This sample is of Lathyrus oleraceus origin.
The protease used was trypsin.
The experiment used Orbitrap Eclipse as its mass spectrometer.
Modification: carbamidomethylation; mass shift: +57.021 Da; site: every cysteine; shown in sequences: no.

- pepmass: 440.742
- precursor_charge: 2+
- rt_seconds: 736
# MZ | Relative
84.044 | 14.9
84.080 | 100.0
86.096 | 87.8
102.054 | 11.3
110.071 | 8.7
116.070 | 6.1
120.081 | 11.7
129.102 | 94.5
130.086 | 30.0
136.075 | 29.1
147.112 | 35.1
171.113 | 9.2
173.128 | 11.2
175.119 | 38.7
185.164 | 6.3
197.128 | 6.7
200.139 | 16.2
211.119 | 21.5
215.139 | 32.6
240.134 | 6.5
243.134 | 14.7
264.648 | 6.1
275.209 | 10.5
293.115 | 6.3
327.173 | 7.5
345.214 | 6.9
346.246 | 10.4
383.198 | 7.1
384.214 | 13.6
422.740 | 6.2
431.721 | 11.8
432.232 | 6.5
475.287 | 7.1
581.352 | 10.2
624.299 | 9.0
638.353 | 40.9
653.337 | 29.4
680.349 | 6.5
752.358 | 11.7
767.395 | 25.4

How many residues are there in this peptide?
Length: 7 residues.

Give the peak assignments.
imm(E-18) (84.04), imm(K-17) (84.08), imm(L/I) (86.10), imm(E) (102.05), y1-18 (129.10), y1-17 (130.09), imm(Y) (136.08), y1 (147.11), a2 (215.14), b2 (243.13), y2 (275.21), y3 (346.25), p-17^2 (432.23), y4 (475.29), y5 (638.35), y6 (767.40)

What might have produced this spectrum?
IEYEAKK
How sure: 99%

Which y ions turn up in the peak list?
y1, y2, y3, y4, y5 and y6.